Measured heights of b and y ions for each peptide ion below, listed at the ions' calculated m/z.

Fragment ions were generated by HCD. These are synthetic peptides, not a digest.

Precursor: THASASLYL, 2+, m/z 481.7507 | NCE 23
m/z:132.102 intensity:42.0 ann:y1
m/z:239.114 intensity:3.0 ann:b2
m/z:295.165 intensity:48.0 ann:y2
m/z:310.151 intensity:3.0 ann:b3
m/z:334.672 intensity:3.0 ann:b7^2
m/z:397.183 intensity:1.0 ann:b4
m/z:416.203 intensity:6.0 ann:b8^2
m/z:468.220 intensity:6.0 ann:b5
m/z:555.252 intensity:15.0 ann:b6
m/z:668.336 intensity:100.0 ann:b7
m/z:831.400 intensity:54.0 ann:b8

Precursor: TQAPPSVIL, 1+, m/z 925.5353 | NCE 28
m/z:230.114 intensity:1.0 ann:b2
m/z:301.151 intensity:2.0 ann:b3
m/z:398.203 intensity:2.0 ann:b4
m/z:528.339 intensity:3.0 ann:y5
m/z:582.288 intensity:2.0 ann:b6
m/z:625.392 intensity:100.0 ann:y6
m/z:681.357 intensity:21.0 ann:b7
m/z:696.429 intensity:13.0 ann:y7
m/z:794.441 intensity:10.0 ann:b8

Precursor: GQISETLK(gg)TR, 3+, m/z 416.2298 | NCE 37
m/z:175.119 intensity:38.0 ann:y1
m/z:186.087 intensity:80.0 ann:b2
m/z:259.656 intensity:1.0 ann:y3^2
m/z:276.167 intensity:73.0 ann:y2
m/z:299.171 intensity:5.0 ann:b3
m/z:316.198 intensity:5.0 ann:y4^2
m/z:366.722 intensity:2.0 ann:y5^2
m/z:386.203 intensity:2.0 ann:b4
m/z:518.305 intensity:100.0 ann:y3
m/z:631.389 intensity:45.0 ann:y4
m/z:732.436 intensity:52.0 ann:y5
m/z:861.479 intensity:19.0 ann:y6
m/z:948.511 intensity:38.0 ann:y7

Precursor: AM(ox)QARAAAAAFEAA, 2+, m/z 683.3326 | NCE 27
m/z:161.092 intensity:13.0 ann:y2
m/z:219.080 intensity:3.0 ann:b2
m/z:290.135 intensity:9.0 ann:y3
m/z:347.138 intensity:1.0 ann:b3
m/z:358.679 intensity:3.0 ann:b7^2
m/z:394.198 intensity:15.0 ann:b8^2
m/z:418.175 intensity:1.0 ann:b4
m/z:429.716 intensity:73.0 ann:b9^2
m/z:437.203 intensity:9.0 ann:y4
m/z:465.235 intensity:100.0 ann:b10^2
m/z:508.240 intensity:3.0 ann:y5
m/z:538.769 intensity:38.0 ann:b11^2
m/z:574.277 intensity:3.0 ann:b5
m/z:579.277 intensity:2.0 ann:y6
m/z:603.290 intensity:43.0 ann:b12^2
m/z:638.809 intensity:7.0 ann:b13^2
m/z:645.314 intensity:4.0 ann:b6
m/z:716.351 intensity:10.0 ann:b7
m/z:787.388 intensity:16.0 ann:b8
m/z:858.425 intensity:33.0 ann:b9
m/z:929.462 intensity:70.0 ann:b10
m/z:1076.531 intensity:22.0 ann:b11
m/z:1147.585 intensity:2.0 ann:y12
m/z:1205.573 intensity:10.0 ann:b12

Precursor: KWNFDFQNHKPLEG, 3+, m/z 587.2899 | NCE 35
m/z:205.082 intensity:28.6 ann:y2
m/z:272.160 intensity:42.9 ann:y5^2
m/z:315.182 intensity:28.6 ann:b2
m/z:318.166 intensity:14.3 ann:y3
m/z:340.690 intensity:23.8 ann:y6^2
m/z:346.164 intensity:19.1 ann:b5^2
m/z:397.711 intensity:9.5 ann:y7^2
m/z:415.219 intensity:95.2 ann:y4
m/z:429.224 intensity:23.8 ann:b3
m/z:461.741 intensity:4.8 ann:y8^2
m/z:535.275 intensity:38.1 ann:y9^2
m/z:543.314 intensity:76.2 ann:y5
m/z:592.788 intensity:19.1 ann:y10^2
m/z:609.278 intensity:14.3 ann:b9^2
m/z:666.323 intensity:28.6 ann:y11^2
m/z:673.325 intensity:38.1 ann:b10^2
m/z:680.373 intensity:28.6 ann:y6
m/z:691.320 intensity:100.0 ann:b5
m/z:721.852 intensity:9.5 ann:b11^2
m/z:723.344 intensity:38.1 ann:y12^2
m/z:778.394 intensity:9.5 ann:b12^2
m/z:794.416 intensity:23.8 ann:y7
m/z:816.384 intensity:23.8 ann:y13^2
m/z:838.388 intensity:23.8 ann:b6
m/z:966.447 intensity:9.5 ann:b7
m/z:1069.542 intensity:9.5 ann:y9
m/z:1080.490 intensity:9.5 ann:b8
m/z:1184.569 intensity:9.5 ann:y10
m/z:1217.549 intensity:14.3 ann:b9

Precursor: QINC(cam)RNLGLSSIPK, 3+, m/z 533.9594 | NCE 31
m/z:147.113 intensity:12.0 ann:y1
m/z:242.150 intensity:5.0 ann:b2
m/z:244.166 intensity:100.0 ann:y2
m/z:266.160 intensity:2.0 ann:y5^2
m/z:322.703 intensity:1.0 ann:y6^2
m/z:356.193 intensity:2.0 ann:b3
m/z:357.250 intensity:3.0 ann:y3
m/z:393.687 intensity:1.0 ann:b6^2
m/z:444.282 intensity:4.0 ann:y4
m/z:450.229 intensity:2.0 ann:b7^2
m/z:478.740 intensity:2.0 ann:b8^2
m/z:531.314 intensity:25.0 ann:y5
m/z:535.282 intensity:1.0 ann:b9^2
m/z:542.827 intensity:5.0 ann:y10^2
m/z:622.843 intensity:10.0 ann:y11^2
m/z:644.398 intensity:9.0 ann:y6
m/z:672.325 intensity:2.0 ann:b5
m/z:679.864 intensity:46.0 ann:y12^2
m/z:701.419 intensity:25.0 ann:y7
m/z:727.383 intensity:3.0 ann:b13^2
m/z:736.406 intensity:7.0 ann:y13^2
m/z:786.368 intensity:2.0 ann:b6
m/z:814.503 intensity:2.0 ann:y8
m/z:956.473 intensity:1.0 ann:b8

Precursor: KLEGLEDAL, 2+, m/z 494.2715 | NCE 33
m/z:132.102 intensity:95.0 ann:y1
m/z:203.139 intensity:20.0 ann:y2
m/z:371.229 intensity:18.0 ann:b3
m/z:393.206 intensity:5.0 ann:b7^2
m/z:428.250 intensity:9.0 ann:b4
m/z:541.334 intensity:40.0 ann:b5
m/z:670.377 intensity:28.0 ann:b6
m/z:785.404 intensity:100.0 ann:b7
m/z:856.441 intensity:39.0 ann:b8